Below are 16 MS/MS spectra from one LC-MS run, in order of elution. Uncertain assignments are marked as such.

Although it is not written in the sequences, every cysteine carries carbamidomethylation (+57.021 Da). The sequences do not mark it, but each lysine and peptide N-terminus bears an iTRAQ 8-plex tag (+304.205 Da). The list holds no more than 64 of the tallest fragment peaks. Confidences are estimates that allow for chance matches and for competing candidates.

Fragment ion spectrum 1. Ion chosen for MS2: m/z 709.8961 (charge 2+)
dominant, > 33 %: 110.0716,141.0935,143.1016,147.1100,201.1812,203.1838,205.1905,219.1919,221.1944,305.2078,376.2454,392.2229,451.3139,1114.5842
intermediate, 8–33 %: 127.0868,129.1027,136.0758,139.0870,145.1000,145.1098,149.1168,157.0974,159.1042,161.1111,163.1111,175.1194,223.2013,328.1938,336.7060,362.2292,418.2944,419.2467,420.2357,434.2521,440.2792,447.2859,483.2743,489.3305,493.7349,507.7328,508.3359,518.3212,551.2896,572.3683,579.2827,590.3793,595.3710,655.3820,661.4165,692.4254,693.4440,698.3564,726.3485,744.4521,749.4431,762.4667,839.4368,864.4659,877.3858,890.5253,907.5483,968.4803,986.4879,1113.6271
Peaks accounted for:
* 451.3139 = y1
* 693.4440 = y3
* 362.2292 = b1
* 419.2467 = b2
* 579.2827 = b3
* 726.3485 = b4
* 839.4368 = b5
* 968.4803 = b6
* 551.2896 = a3
* 698.3564 = a4
Matches: {"GGCFLEK": "low"}

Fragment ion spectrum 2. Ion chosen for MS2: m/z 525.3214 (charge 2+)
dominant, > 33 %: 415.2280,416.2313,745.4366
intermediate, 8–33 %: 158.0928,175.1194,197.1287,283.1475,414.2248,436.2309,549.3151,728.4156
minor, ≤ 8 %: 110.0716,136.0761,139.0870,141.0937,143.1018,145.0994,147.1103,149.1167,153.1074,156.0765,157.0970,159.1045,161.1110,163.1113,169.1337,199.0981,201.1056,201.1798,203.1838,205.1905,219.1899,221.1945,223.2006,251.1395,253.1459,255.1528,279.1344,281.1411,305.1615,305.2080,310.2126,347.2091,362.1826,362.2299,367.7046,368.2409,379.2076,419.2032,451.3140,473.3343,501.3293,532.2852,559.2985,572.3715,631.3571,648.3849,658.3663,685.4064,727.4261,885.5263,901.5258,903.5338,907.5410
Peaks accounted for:
* 175.1194 = y1
* 379.2076 = y3
* 436.2309 = y4
* 549.3151 = y5
* 648.3849 = y6
* 501.3293 = b2
* 158.0928 = y1-NH3
* 305.1615 = y2-NH3
* 362.1826 = y3-NH3
* 419.2032 = y4-NH3
* 532.2852 = y5-NH3
* 631.3571 = y6-NH3
* 473.3343 = a2
Matches: {"PVLGGFR": "high"}

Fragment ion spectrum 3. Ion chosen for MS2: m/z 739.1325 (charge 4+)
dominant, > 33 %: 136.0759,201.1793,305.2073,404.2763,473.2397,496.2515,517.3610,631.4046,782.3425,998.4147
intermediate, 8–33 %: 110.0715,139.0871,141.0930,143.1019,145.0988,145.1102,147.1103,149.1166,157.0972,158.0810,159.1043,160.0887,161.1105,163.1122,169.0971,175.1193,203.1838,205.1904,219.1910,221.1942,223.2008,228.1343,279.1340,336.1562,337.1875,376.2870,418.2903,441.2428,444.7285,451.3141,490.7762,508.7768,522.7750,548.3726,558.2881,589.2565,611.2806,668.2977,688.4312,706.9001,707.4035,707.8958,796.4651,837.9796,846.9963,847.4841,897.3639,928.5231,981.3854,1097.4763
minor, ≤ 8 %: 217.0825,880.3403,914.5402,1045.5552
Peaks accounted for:
* 175.1193 = y1
* 496.2515 = y4
* 611.2806 = y5
* 668.2977 = y6
* 782.3425 = y7
* 897.3639 = y8
* 998.4147 = y9
* 1097.4763 = y10
* 404.2763 = b1
* 517.3610 = b2
* 631.4046 = b3
* 688.4312 = b8 2+
* 796.4651 = b10 2+
* 846.9963 = b11 2+
* 928.5231 = b12 2+
* 880.3403 = y8-NH3
* 981.3854 = y9-NH3
* 837.9796 = b11-H2O 2+
* 376.2870 = a1
* 217.0825 = TD internal
* 228.1343 = LN internal
* 136.0759 = imm(Y)
Matches: {"VLNPSGAKTDTYVTDNGDGTYR as its M+1 isotope": "high"}

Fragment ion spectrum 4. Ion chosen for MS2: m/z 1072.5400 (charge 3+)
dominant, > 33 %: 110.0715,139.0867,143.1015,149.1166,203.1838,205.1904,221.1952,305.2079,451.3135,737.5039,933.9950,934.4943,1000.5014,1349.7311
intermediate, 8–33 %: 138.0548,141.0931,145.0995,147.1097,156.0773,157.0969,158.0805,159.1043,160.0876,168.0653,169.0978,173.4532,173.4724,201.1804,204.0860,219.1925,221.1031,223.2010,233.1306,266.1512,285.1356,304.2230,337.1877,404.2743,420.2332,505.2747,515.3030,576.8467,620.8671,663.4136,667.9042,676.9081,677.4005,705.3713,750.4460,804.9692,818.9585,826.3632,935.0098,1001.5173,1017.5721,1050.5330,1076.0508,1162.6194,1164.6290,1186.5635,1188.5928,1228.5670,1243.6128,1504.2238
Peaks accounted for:
* 451.3135 = y1
* 1000.5014 = y5
* 1186.5635 = y7
* 826.3632 = y18 3+
* 737.5039 = b1
* 576.8467 = b5 2+
* 676.9081 = b7 2+
* 750.4460 = b8 2+
* 818.9585 = b9 2+
* 667.9042 = b7-H2O 2+
* 1050.5330 = parent-CH4SO 3+
* 110.0715 = imm(H)
* 305.2079 = intact tag
Matches: {"KPFGNSLFHM(+15.99)EDGEPYCEK as its M+2 isotope": "fairly high"}

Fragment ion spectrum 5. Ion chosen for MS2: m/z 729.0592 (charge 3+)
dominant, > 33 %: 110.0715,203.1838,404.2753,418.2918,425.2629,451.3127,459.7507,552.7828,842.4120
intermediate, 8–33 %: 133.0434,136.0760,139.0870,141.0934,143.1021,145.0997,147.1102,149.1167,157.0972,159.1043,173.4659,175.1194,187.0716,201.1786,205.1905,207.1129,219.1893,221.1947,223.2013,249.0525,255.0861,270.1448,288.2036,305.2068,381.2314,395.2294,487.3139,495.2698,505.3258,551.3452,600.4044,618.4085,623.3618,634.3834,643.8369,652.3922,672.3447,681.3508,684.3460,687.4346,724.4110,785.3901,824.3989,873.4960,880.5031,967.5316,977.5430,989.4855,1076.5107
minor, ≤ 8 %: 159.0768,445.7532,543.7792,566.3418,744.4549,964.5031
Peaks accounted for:
* 451.3127 = y1
* 566.3418 = y2
* 623.3618 = y3
* 724.4110 = y4
* 880.5031 = y6
* 967.5316 = y7
* 404.2753 = b1
* 551.3452 = b2
* 652.3922 = b3
* 395.2294 = b4 2+
* 459.7507 = b5 2+
* 495.2698 = b6 2+
* 552.7828 = b7 2+
* 681.3508 = b10 2+
* 634.3834 = b3-H2O
* 543.7792 = b7-H2O 2+
* 643.8369 = b9-H2O 2+
* 672.3447 = b10-H2O 2+
* 157.0972 = GV internal
* 159.0768 = TG internal
* 187.0716 = AD internal
* 110.0715 = imm(H)
Matches: {"VFTHEADLSGVTGDK as its M+1 isotope": "high"}

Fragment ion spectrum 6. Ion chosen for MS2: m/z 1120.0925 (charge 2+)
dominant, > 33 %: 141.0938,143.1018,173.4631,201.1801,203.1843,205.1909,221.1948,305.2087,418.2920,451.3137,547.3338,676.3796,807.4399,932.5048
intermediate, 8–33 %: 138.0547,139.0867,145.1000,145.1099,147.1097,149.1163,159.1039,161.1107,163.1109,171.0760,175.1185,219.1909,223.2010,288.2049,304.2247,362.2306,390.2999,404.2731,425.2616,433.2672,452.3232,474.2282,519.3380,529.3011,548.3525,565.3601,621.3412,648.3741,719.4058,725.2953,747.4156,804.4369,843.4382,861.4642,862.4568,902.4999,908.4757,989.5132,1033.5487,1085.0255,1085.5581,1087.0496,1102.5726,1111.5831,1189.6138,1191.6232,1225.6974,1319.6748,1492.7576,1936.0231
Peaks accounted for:
* 451.3137 = y1
* 565.3601 = y2
* 807.4399 = y4
* 1492.7576 = y12
* 418.2920 = b1
* 547.3338 = b2
* 676.3796 = b3
* 747.4156 = b4
* 804.4369 = b5
* 861.4642 = b6
* 932.5048 = b7
* 1033.5487 = b8
* 1191.6232 = b10
* 1319.6748 = b11
* 902.4999 = y5-H2O
* 1189.6138 = y8-NH3
* 843.4382 = b6-H2O
* 1102.5726 = b9-H2O
* 390.2999 = a1
* 519.3380 = a2
* 648.3741 = a3
* 1111.5831 = parent-NH3 2+
Matches: {"LEEAGGATSAQIE(-18.01)MNK": "fairly high"}

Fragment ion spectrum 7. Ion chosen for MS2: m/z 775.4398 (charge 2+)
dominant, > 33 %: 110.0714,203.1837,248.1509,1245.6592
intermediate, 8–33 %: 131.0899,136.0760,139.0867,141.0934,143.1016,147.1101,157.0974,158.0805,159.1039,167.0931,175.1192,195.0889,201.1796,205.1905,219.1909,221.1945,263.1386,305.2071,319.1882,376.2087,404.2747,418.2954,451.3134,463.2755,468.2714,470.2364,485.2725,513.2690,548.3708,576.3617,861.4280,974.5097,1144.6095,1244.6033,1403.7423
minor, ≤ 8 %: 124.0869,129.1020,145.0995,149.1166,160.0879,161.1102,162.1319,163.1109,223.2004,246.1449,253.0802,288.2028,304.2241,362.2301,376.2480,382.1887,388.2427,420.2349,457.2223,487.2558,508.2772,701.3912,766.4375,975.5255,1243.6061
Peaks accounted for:
* 175.1192 = y1
* 487.2558 = y5
* 701.3912 = y7
* 861.4280 = y8
* 974.5097 = y9
* 1144.6095 = y11
* 463.2755 = b2
* 576.3617 = b3
* 470.2364 = y5-NH3
* 548.3708 = a3
* 766.4375 = parent-H2O 2+
Matches: {"TGIICTIGPASR": "fairly high"}

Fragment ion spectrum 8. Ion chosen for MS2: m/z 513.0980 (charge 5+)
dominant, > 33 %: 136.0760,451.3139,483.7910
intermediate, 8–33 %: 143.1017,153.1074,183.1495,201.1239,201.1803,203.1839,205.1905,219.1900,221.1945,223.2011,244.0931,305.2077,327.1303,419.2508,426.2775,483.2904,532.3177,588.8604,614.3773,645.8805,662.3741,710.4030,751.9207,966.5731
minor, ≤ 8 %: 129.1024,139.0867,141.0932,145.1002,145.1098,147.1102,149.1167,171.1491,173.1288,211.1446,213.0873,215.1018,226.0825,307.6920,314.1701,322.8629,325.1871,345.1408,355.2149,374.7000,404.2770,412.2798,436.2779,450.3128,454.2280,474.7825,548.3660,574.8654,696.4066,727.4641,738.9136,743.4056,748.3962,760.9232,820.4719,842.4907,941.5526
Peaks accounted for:
* 451.3139 = y1
* 614.3773 = y2
* 307.6920 = y2 2+
* 727.4641 = y3
* 842.4907 = y4
* 941.5526 = y5
* 419.2508 = b1
* 426.2775 = b2 2+
* 966.5731 = b3
* 483.7910 = b3 2+
* 532.3177 = b4 2+
* 588.8604 = b5 2+
* 645.8805 = b6 2+
* 710.4030 = b7 2+
* 760.9232 = b8 2+
* 474.7825 = b3-H2O 2+
* 751.9207 = b8-H2O 2+
* 173.1288 = TV-CO internal
* 183.1495 = PL-CO internal
* 201.1239 = TV internal
* 211.1446 = PL internal
* 213.0873 = DP internal
* 215.1018 = VD internal
* 226.0825 = NE-H2O internal
* 244.0931 = NE internal
* 314.1701 = VVD internal
* 325.1871 = PLN internal
* 327.1303 = NET-H2O internal
* 345.1408 = NET internal
* 454.2280 = PLNE internal
* 136.0760 = imm(Y)
* 305.2077 = intact tag
Matches: {"NKDPLNETVVDLYK as its M+1 isotope": "high"}

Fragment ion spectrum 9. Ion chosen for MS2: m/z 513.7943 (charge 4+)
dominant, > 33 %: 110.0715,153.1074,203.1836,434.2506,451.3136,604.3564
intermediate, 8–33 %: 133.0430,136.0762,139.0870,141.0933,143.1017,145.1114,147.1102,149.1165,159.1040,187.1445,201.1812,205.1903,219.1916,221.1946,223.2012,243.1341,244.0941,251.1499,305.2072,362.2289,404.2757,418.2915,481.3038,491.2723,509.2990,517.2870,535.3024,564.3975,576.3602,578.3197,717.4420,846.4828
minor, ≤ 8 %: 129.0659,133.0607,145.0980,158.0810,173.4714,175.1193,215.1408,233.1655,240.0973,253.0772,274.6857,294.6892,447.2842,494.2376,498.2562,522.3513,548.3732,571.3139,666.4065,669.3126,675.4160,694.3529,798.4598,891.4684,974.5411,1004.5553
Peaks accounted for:
* 451.3136 = y1
* 522.3513 = y2
* 798.4598 = y4
* 434.2506 = b1
* 535.3024 = b2
* 891.4684 = b5
* 1004.5553 = b6
* 571.3139 = b7 2+
* 517.2870 = b2-H2O
* 509.2990 = parent-H2O 4+
* 110.0715 = imm(H)
Matches: {"ETIDQLHLEFAK": "high"}

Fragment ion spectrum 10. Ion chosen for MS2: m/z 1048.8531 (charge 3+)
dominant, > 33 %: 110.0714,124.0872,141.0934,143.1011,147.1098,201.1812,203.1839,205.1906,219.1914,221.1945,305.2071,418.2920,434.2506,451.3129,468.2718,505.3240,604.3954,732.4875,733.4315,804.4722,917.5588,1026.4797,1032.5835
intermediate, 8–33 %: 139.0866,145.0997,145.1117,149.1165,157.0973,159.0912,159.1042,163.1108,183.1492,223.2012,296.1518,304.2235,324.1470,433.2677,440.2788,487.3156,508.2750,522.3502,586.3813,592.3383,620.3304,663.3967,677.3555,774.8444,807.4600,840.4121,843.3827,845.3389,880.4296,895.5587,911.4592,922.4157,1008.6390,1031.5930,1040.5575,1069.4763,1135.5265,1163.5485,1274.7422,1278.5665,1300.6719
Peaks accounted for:
* 451.3129 = y1
* 522.3502 = y2
* 732.4875 = y4
* 895.5587 = y5
* 1008.6390 = y6
* 1274.7422 = y8
* 434.2506 = b1
* 620.3304 = b2
* 677.3555 = b3
* 840.4121 = b4
* 911.4592 = b5
* 1026.4797 = b6
* 1163.5485 = b7
* 1278.5665 = b8
* 505.3240 = y2-NH3
* 592.3383 = a2
* 110.0714 = imm(H)
* 159.0912 = imm(W)
Matches: {"EWGYADHN(+0.98)GPDHWHELYPIAK": "medium", "EWGYADHNGPDHWHELYPIAK as its M+1 isotope": "very low"}

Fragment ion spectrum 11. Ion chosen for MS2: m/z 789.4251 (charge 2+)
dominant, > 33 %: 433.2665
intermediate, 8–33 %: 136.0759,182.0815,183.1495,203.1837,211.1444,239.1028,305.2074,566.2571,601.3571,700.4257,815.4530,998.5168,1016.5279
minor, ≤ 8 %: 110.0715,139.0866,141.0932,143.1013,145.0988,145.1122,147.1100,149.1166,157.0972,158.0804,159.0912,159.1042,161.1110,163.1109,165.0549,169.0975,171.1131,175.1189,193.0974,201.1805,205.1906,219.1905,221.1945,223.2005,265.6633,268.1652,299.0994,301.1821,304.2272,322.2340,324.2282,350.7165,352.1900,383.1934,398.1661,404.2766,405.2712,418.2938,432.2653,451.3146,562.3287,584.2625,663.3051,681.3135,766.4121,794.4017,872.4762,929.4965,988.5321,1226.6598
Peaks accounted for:
* 182.0815 = y1
* 239.1028 = y2
* 352.1900 = y3
* 562.3287 = y5
* 433.2665 = b1
* 601.3571 = b3
* 700.4257 = b4
* 815.4530 = b5
* 872.4762 = b6
* 929.4965 = b7
* 1016.5279 = b8
* 1226.6598 = b10
* 998.5168 = b8-H2O
* 405.2712 = a1
* 988.5321 = a8
* 169.0975 = PA internal
* 171.1131 = AV internal
* 183.1495 = PI-CO internal
* 211.1444 = PI internal
* 268.1652 = PAV internal
* 324.2282 = PIL internal
* 383.1934 = PAVD internal
* 136.0759 = imm(Y)
Matches: {"QPAVDGGSPILGY": "high"}

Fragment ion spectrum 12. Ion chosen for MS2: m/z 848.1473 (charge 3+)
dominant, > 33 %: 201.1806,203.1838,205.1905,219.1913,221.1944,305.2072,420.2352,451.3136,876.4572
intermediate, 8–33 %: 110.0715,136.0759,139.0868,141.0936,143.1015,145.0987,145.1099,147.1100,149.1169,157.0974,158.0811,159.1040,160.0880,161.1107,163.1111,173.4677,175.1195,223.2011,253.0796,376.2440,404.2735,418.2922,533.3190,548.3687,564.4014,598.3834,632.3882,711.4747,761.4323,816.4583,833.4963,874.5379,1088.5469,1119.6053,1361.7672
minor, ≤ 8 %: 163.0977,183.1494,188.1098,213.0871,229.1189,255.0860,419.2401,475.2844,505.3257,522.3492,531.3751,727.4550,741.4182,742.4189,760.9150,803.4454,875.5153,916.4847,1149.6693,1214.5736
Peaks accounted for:
* 451.3136 = y1
* 598.3834 = y2
* 711.4747 = y3
* 874.5379 = y4
* 727.4550 = y6 2+
* 833.4963 = y8 2+
* 420.2352 = b1
* 533.3190 = b2
* 632.3882 = b3
* 761.4323 = b4
* 876.4572 = b5
* 1088.5469 = b7
* 760.9150 = b8 2+
* 505.3257 = a2
* 136.0759 = imm(Y)
Matches: {"DIVEDPDKFYIFK as its M+1 isotope": "high"}

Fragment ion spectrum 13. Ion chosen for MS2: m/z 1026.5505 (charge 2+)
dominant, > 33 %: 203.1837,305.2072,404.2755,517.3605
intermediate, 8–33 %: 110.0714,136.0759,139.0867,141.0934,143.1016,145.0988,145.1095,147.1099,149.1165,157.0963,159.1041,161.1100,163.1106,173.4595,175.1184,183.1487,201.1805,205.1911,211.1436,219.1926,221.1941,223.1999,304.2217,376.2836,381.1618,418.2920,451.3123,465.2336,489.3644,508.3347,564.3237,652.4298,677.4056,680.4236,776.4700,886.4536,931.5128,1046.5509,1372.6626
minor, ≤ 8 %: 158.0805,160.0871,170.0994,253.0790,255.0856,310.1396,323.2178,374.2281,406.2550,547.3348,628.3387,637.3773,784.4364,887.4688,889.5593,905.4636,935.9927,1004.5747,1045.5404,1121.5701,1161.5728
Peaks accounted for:
* 451.3123 = y1
* 508.3347 = y2
* 637.3773 = y3
* 784.4364 = y4
* 931.5128 = y5
* 1046.5509 = y6
* 1161.5728 = y7
* 1372.6626 = y9
* 404.2755 = b1
* 517.3605 = b2
* 680.4236 = b3
* 1121.5701 = b7
* 376.2836 = a1
* 489.3644 = a2
* 652.4298 = a3
* 136.0759 = imm(Y)
Matches: {"VLYPNDN(+0.98)FFEGK": "fairly high"}

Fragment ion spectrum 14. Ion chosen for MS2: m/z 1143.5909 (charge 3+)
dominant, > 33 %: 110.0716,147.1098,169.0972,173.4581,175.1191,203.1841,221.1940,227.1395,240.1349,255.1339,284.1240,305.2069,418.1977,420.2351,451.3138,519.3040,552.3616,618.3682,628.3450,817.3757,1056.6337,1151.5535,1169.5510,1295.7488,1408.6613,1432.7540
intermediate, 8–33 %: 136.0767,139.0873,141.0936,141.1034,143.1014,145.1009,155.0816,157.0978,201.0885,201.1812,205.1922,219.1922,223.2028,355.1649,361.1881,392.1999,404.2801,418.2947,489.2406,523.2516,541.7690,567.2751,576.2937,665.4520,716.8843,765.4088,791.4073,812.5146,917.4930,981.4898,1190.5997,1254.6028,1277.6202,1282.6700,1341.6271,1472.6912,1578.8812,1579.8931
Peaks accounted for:
* 451.3138 = y1
* 552.3616 = y2
* 665.4520 = y3
* 812.5146 = y4
* 1056.6337 = y6
* 1295.7488 = y9
* 1578.8812 = y12
* 420.2351 = b1
* 519.3040 = b2
* 618.3682 = b3
* 765.4088 = b4
* 981.4898 = b6
* 1169.5510 = b8
* 1282.6700 = b9
* 1151.5535 = b8-H2O
* 240.1349 = PAA internal
* 284.1240 = PGE internal
* 523.2516 = PAAPGE internal
* 1579.8931 = y12 M+1
Matches: {"DVVM(+15.99)TDTSIAEEPAAPGEPAAPFFITK": "high"}

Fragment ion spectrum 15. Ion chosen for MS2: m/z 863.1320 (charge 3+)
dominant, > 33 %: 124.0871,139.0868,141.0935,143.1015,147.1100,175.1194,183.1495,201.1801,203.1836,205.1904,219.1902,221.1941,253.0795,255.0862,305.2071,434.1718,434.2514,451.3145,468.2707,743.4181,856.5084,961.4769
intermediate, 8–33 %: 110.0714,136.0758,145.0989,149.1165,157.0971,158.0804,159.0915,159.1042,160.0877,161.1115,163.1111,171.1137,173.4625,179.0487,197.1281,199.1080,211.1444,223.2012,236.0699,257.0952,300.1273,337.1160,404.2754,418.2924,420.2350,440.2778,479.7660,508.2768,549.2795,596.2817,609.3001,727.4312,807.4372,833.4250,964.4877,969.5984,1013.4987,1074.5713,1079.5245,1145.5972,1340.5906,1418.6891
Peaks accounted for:
* 175.1194 = y1
* 609.3001 = y5
* 964.4877 = y8
* 1079.5245 = y9
* 1418.6891 = y12
* 434.2514 = b1
* 743.4181 = b4
* 856.5084 = b5
* 969.5984 = b6
* 136.0758 = imm(Y)
Matches: {"EP(+15.99)PVLIVTPLEDQQVYVGDR": "very low", "EPP(+15.99)VLIVTPLEDQQVYVGDR": "very low"}

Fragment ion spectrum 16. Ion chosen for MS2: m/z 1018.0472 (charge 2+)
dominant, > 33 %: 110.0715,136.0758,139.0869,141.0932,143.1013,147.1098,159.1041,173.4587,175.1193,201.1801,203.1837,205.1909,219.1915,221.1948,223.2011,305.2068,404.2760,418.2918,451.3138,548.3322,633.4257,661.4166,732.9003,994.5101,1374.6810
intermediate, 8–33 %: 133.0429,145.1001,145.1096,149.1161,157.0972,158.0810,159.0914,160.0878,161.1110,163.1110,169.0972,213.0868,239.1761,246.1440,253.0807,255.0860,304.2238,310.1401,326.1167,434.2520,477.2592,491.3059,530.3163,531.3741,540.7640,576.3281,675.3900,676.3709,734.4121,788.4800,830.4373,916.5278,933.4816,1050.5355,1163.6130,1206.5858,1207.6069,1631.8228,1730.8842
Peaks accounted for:
* 175.1193 = y1
* 994.5101 = y8
* 1206.5858 = y10
* 1374.6810 = y12
* 1631.8228 = y15
* 404.2760 = b1
* 491.3059 = b2
* 548.3322 = b3
* 661.4166 = b4
* 530.3163 = b3-H2O
* 633.4257 = a4
* 136.0758 = imm(Y)
* 159.0914 = imm(W)
Matches: {"VSGLPAPDVSWYLNGR": "medium"}

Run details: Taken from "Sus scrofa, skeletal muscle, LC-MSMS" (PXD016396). Source organism: Sus scrofa domesticus. Weaned piglets were fed a control diet (1.31% lysine), a lysine-deficient diet (0.83%), or a lysine-deficient diet followed by rescue with the control level, to test whether satellite cells and the mTORC1 pathway mediate lysine-driven muscle growth. Longissimus dorsi muscle from day 28 was analysed by 8-plex iTRAQ proteomics, with the three diet groups multiplexed in each run. Conditions of this sample: run type: fraction series; strain: Duroc x Landrace x Large White crossbred; material: longissimus dorsi skeletal muscle; multiplexed diets: control (1.31% lysine), lysine deficiency (0.83% lysine), lysine rescue, pooled reference; fraction: 12. Peptides were produced with trypsin as the protease. Setup: Orbitrap Fusion, HCD.